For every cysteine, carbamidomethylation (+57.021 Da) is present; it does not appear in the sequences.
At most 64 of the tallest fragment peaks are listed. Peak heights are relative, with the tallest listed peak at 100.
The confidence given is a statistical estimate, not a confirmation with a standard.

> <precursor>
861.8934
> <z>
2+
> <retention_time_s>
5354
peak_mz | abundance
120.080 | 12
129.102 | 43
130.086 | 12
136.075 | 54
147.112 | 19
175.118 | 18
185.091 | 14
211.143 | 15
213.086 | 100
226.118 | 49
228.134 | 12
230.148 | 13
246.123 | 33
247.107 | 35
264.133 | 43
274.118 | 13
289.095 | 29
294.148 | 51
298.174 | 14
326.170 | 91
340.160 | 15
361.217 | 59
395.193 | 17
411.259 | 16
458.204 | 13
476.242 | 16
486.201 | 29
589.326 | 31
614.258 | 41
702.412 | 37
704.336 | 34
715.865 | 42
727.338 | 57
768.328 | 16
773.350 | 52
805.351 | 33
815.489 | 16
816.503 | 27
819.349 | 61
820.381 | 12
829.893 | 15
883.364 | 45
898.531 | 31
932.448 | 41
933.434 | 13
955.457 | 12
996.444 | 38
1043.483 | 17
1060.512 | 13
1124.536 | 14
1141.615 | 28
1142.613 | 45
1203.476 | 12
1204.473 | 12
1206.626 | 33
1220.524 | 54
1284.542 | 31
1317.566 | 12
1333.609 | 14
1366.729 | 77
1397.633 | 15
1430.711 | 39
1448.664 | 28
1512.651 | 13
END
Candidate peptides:
1. IPDLCQIDSCNLM(ox)K | 0.99
Mass error: -3.7 ppm | Matched intensity: 38% | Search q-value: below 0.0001 | From protein: EXOG (MEDL_36717, A0A8S3SSQ1) | Location: 253-266
Assigned peaks: y1-H2O at 129.102, y1-NH3 at 130.086, y1 at 147.112, b2 at 211.143, y2-CH4SO at 230.148, y2 at 294.148, a3 at 298.174, b3 at 326.170, PDLC internal at 486.201, PDLCQ internal at 614.258, y6-CH4SO at 704.336, b6 at 727.338, y6 at 768.328, y13-CH4SO^2+ at 773.350, y13^2+ at 805.351, precursor-CH4SO^2+ at 829.893, y7 at 883.364, y8-CH4SO at 932.448, b8 at 955.457, y8 at 996.444, y9-CH4SO at 1060.512, y10 at 1284.542, y11 at 1397.633, y12 at 1512.651

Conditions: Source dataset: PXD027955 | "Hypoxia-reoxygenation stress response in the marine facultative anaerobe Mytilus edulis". Organism: Mytilus edulis. Experimental condition: material: digestive gland mitochondria; extract: phosphoprotein enrichment; treatment: normoxic control. Digestion of the proteins employed trypsin. The mass spectrometer used for acquisition was Q Exactive.